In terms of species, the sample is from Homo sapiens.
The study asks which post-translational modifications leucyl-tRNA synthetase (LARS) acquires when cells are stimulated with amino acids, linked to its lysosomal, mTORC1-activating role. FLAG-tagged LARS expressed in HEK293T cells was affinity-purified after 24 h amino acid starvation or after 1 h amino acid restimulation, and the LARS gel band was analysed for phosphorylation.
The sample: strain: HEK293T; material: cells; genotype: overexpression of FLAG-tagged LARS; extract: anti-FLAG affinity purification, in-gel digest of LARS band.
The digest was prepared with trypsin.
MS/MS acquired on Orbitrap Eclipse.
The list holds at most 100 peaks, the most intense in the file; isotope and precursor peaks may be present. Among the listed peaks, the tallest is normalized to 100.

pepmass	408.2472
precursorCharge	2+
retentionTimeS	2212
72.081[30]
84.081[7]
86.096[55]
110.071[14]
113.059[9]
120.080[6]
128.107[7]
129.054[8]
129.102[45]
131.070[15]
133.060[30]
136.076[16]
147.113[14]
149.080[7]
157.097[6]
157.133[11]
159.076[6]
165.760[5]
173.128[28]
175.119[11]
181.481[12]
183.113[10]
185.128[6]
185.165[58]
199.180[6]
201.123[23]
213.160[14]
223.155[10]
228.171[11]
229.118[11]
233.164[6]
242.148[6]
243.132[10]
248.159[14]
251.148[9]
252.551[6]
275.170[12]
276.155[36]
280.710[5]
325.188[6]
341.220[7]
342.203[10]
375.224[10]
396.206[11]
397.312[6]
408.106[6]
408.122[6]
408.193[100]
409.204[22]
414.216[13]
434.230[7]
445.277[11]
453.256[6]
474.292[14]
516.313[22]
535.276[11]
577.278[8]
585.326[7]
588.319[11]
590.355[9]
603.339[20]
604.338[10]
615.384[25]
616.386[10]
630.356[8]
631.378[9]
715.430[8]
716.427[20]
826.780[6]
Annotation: a2 (185.165), imm L/I (86.096), y1-18 (129.102), y2 (276.155), imm V (72.081), y6 (716.427), y5 (603.339), y4 (474.292), y1 (147.113), b2 (213.160), y3 (375.224), b3 (342.203), y5 iso1 (604.338), y5-18 (585.326), imm K-17 (84.081)
Assignment: VIEVVEK
Estimated probability: 60%
Close rivals: VLEVVKE [30%]; VIELVDK [10%]
Probable co-eluting peptide: VTVAGLAGK [z=2] - b2 (201.123), y3 (275.170), y5 (445.277), y6 (516.313), y7 (615.384)